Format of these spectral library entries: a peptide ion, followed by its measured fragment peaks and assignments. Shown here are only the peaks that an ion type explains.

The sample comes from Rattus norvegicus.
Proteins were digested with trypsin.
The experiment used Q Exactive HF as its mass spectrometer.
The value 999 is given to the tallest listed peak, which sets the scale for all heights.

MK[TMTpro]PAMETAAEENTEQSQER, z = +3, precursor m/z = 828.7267
141.1024 171 PA-CO internal
169.0972 382 PA internal
173.0921 54 TA internal
175.1189 180 y1
201.0872 56 AE internal
261.0905 85 ME internal
300.1371 222 PAM internal
304.1617 70 y2
305.2146 255 cleaved tag
429.1797 283 PAME internal
432.2203 67 y3
519.2524 245 y4
530.2280 62 PAMET internal
536.3548 71 a2
547.3240 92 b2-NH3
564.3500 999 b2
601.2641 54 PAMETA internal
601.3991 49 K[TMTpro]PA internal
630.2845 51 y5-NH3
647.3107 281 y5
732.4400 253 b4
776.3538 265 y6
863.4790 154 b5
877.4006 292 y7
974.4189 125 y8-NH3
991.4443 513 y8
992.5239 178 b6
1075.5603 42 b7-H2O
1093.5717 143 b7
1102.4681 208 y9-H2O
1120.4874 541 y9
1146.5988 60 b8-H2O
1164.6086 142 b8
1231.5140 199 y10-H2O
1235.6472 86 b9
1249.5310 609 y10
1303.5443 119 y11-NH3
1320.5671 732 y11
1373.5846 79 y12-H2O
1391.6049 340 y12
1474.6405 61 y13-H2O
1492.6506 247 y13
1604.6787 45 y14-NH3
1621.6929 143 y14
P(correct): 0.99

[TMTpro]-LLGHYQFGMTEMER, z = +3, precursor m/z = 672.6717
110.0713 999 H immonium
120.0809 104 F immonium
136.0758 313 Y immonium
158.0925 24 y1-NH3
167.0928 56 GH-CO internal
175.1191 178 y1
195.0878 32 GH internal
273.1350 24 HY-CO internal
287.1349 26 y2-NH3
292.1295 39 YQ internal
301.1299 24 HY internal
305.2147 65 cleaved tag
390.3041 65 a1
418.1757 31 y3-NH3
418.2990 146 b1
435.2025 72 y3
531.3831 135 b2
564.2455 37 y4
588.4047 756 b3
665.2928 90 y5
697.4689 366 a4
725.4636 340 b4
796.3334 71 y6
853.3550 427 y7
860.5320 78 a5
888.5275 112 b5
988.5916 28 a6
1000.4239 552 y8
1016.5869 118 b6
1110.4716 71 y9-H2O
1111.4567 185 y9-NH3
1128.4828 380 y9
1163.6552 27 b7
1220.6765 37 b8
1291.5466 291 y10
1428.6061 44 y11
1485.6268 71 y12
1598.7112 51 y13
P(correct): 0.99

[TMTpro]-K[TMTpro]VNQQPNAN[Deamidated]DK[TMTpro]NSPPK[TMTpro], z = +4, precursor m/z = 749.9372
305.2145 59 cleaved tag
451.3200 108 y1
548.3733 128 y2
645.4258 399 y3
709.5223 31 a1
732.4581 132 y4
737.5165 106 b1
836.5852 68 b2
846.5016 35 y5
950.6277 89 b3
1050.6923 48 a4
1078.6865 173 b4
1178.7505 146 a5
1206.7454 467 b5
1278.8022 130 y6
1393.8287 70 y7
1417.8380 59 b7
1488.8729 36 b8
1579.8920 38 y9
1603.9078 54 b9
1718.9332 73 b10
1772.9664 70 y11-H2O
1790.9886 389 y11
1901.0280 55 y12-H2O
2161.1470 38 y14
2324.3120 52 a13
2334.2952 70 b13-H2O
2352.3086 167 b13
2996.7278 999 parent
P(correct): 0.99

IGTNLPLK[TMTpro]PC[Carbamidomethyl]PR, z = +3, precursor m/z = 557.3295
141.0658 21 GT-H2O internal
143.1180 18 a2
159.0765 18 GT internal
171.1128 62 b2
175.1189 20 y1
198.0873 20 TN-H2O internal
200.1391 33 NL-CO internal
216.0979 67 TN internal
228.1344 18 NL internal
254.1502 17 b3-H2O
255.1089 65 GTN-H2O internal
255.1452 47 y2-NH3
258.0907 20 PC[Carbamidomethyl] internal
272.1724 32 y2
273.1194 54 GTN internal
305.2144 37 cleaved tag
358.2085 30 a4
368.1928 41 b4-H2O
386.2036 53 b4
471.2924 19 a5
499.2874 18 b5
512.2283 34 y4-NH3
529.2552 250 y4
643.4462 68 PLK[TMTpro] internal
961.5560 85 y5
1074.6412 69 y6
1154.6664 26 y7-NH3
1171.6938 999 y7
1284.7786 111 y8
1398.8209 67 b10
1499.8685 32 y10
1538.8718 51 y11-H2O
1556.8899 157 y11
P(correct): 0.99